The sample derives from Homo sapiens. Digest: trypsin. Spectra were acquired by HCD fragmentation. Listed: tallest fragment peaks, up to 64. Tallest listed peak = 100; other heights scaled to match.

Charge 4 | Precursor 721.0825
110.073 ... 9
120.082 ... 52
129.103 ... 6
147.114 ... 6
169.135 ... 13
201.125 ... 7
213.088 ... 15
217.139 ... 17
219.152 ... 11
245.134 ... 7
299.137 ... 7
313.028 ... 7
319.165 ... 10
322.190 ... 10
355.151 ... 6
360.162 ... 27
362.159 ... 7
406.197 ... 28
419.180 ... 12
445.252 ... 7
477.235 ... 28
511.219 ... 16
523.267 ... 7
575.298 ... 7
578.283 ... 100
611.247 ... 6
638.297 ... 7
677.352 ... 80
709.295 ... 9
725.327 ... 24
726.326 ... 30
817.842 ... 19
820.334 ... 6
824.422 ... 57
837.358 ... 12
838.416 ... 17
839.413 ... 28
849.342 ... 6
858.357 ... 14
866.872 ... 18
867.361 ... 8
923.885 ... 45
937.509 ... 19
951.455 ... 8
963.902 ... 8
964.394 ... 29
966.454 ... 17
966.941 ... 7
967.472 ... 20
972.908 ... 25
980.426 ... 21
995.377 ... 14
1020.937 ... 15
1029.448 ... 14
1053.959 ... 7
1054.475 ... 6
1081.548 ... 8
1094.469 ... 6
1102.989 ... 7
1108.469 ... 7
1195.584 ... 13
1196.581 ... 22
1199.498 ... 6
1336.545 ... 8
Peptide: [Acetyl]-GHGDSVDQLC[Carbamidomethyl]WHPSNPDLFVTASGDK
Est. probability: 0.90
Modified residues: acetylation on the N-terminus and carbamidomethylation on C10 | Calculated mass: 2880.2773 Da | Error: +8.2 ppm | Matched intensity: 55%
Fragment ions: imm H 110.073, imm F 120.082, y1-H2O 129.103, y1 147.114, internal-VT 201.125, internal-PD 213.088, internal-PSN 299.137, y3 319.165, y4 406.197, y5 477.235, b13^3 511.219, y11^2 575.298, y6 578.283, y7 677.352, b12-NH3^2 709.295, b8-H2O 820.334, y8 824.422, b15-NH3^2 858.357, b15^2 866.872, y9 937.509, b17-H2O^2 963.902, b17-NH3^2 964.394, b17^2 972.908, b18-NH3^2 1020.937, b18^2 1029.448, b19-NH3^2 1094.469, b19^2 1102.989
Looks chimeric with: LMDLQLSDSNFR/2 at m/z 719.86, with b2 245.134, y2 322.190, b3 360.162, y4 523.267, y5 638.297, y6 725.327, y7 838.416